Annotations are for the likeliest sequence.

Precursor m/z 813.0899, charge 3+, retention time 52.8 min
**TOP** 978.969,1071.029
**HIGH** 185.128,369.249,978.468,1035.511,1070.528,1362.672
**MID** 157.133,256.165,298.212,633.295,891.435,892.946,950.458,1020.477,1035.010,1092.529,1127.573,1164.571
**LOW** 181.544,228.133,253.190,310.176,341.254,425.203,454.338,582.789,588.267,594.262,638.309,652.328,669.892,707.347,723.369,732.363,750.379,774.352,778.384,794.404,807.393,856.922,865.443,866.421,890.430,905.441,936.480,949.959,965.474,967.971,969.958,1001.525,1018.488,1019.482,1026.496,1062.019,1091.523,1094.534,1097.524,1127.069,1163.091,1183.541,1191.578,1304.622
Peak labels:
y2+ 310.176
y5+ 652.328
y6+ 723.369
y7+ 794.404
y8+ 865.443
y9+ 936.480
y11+ 1164.571
y11++ 582.789
y13+ 1362.672
y15++ 807.393
y16++ 856.922
y18++ 949.959
y19++ 978.468
y20++ 1035.010
y21++ 1070.528
y22++ 1127.069
b2+ 185.128
b3+ 298.212
b4+ 369.249
y19-NH3++ 969.958
y20-NH3++ 1026.496
y21-NH3++ 1062.019
a2+ 157.133
a4+ 341.254
int AIA 256.165
y18++ M+1 950.458
y19++ M+1 978.969
y20++ M+1 1035.511
y21++ M+1 1071.029
Proposed peptide: LAIALGDAVNHPTPMAAAANEVYK
Certainty: 99%
PTMs: none; Chemical formula: C108H173N29O33S; Calculated monoisotopic mass: 2436.2471 Da; Error: +0.3 ppm; Explained intensity: 74%; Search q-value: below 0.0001; Neutral mass: 2436.248 Da

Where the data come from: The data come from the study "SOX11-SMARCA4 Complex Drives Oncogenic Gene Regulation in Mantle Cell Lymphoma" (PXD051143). Material from Homo sapiens was analysed. Recorded for this sample: strain: JVM2; material: nuclear protein extract; genotype: BioID2 only (control); treatment: doxycycline 0.1 ug/mL and biotin 50 uM; time: 24 h; extract: streptavidin pull-down of biotinylated proteins. Digestion of the proteins employed trypsin. Instrument used: Orbitrap Fusion Lumos. Fragmentation used: HCD.